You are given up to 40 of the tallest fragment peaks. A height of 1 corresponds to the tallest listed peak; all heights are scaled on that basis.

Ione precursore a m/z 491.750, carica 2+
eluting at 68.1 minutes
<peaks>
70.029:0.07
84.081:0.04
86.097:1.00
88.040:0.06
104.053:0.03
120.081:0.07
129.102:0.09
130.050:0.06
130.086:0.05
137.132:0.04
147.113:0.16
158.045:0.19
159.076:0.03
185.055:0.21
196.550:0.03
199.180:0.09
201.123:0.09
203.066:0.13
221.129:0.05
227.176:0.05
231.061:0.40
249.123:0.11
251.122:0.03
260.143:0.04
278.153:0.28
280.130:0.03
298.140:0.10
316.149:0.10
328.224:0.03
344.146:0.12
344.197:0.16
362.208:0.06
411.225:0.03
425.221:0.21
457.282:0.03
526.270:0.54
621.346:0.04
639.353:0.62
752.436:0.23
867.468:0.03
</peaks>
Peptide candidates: {"N(deam)DIITFMK": 0.99}
Modified residues: deamidation on N1 | Matched intensity: 84% | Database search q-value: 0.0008 | From protein: Cytochrome c (SMACR_02491, A0A8S8ZN55) | Measured neutral mass: 981.485 Da
Annotation: imm L/I = 86.10 | y_5 = 639.35 | y_4 = 526.27 | b_2 = 231.06 | y_2 = 278.15 | y_6 = 752.44 | y_3 = 425.22 | internal ITF-H2O = 344.20 | y_1 = 147.11 | a_2 = 203.07 | b_3 = 344.15 | internal TF = 249.12 | a_3 = 316.15 | internal II-CO = 199.18 | y_1-H2O = 129.10 | imm F = 120.08 | a_1 = 88.04 | internal ITF = 362.21 | y_1-NH3 = 130.09 | internal TF-CO = 221.13 | internal II = 227.18 | imm K-NH3 = 84.08 | y_5-H2O = 621.35 | y_2-H2O = 260.14 | y_7 = 867.47 | internal IIT = 328.22 | imm M = 104.05

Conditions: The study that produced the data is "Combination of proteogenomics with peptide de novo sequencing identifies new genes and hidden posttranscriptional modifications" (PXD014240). The sample derives from Sordaria macrospora. The protease used was trypsin.